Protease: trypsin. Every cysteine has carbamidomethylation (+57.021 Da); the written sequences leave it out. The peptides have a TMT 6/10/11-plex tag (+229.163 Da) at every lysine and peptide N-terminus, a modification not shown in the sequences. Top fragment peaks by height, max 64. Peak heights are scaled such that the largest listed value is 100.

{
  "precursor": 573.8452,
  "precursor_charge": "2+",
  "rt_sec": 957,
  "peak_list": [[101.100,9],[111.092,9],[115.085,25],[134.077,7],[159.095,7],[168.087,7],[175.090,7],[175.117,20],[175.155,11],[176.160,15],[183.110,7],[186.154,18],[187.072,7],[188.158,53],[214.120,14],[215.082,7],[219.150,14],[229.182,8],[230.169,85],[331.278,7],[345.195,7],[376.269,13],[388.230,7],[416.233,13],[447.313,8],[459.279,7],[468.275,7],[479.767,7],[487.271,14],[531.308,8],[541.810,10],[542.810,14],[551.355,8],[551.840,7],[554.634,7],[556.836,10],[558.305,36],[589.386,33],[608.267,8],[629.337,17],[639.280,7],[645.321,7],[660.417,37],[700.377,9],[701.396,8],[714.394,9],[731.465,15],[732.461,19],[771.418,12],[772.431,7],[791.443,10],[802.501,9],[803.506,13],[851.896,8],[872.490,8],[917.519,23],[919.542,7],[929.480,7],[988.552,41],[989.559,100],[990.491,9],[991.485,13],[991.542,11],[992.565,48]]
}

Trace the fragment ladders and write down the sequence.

The precursor, m/z 573.8452 with charge state 2+, has neutral mass 1145.676 Da.

y-ion series, C-terminus onward, starting at 19.018 (water plus a proton):
y1 376.269: +357.251 = K(+229.16)
y2 447.313: +71.044 = A
y4 589.386: +142.073 = a gap consistent with A + A
y5 660.417: +71.031 = A
y6 731.465: +71.048 = A
y7 802.501: +71.036 = A
From the last y ion to the whole peptide (MH+): 344.18 = D with the terminal +229.16

b ions read from the N-terminal end; the starting point is a proton (1.007):
b1 345.195: +344.188 = D with the terminal +229.16
b2 416.233: +71.038 = A
b3 487.271: +71.038 = A
b4 558.305: +71.034 = A
b5 629.337: +71.032 = A
b6 700.377: +71.040 = A
b7 771.418: +71.041 = A
Remainder from the last b ion to MH+ minus water: 357.25 = K(+229.16)

Record: peptide DAAAAAAK, matched; mass 1145.681 Da, calculated.

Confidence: 99%
Peak identities: {"230.17": "whole tag", "345.20": "b1", "376.27": "y1", "416.23": "b2", "447.31": "y2", "459.28": "a3", "487.27": "b3", "558.31": "b4", "589.39": "y4", "629.34": "b5", "660.42": "y5", "700.38": "b6", "731.47": "y6", "771.42": "b7", "802.50": "y7"}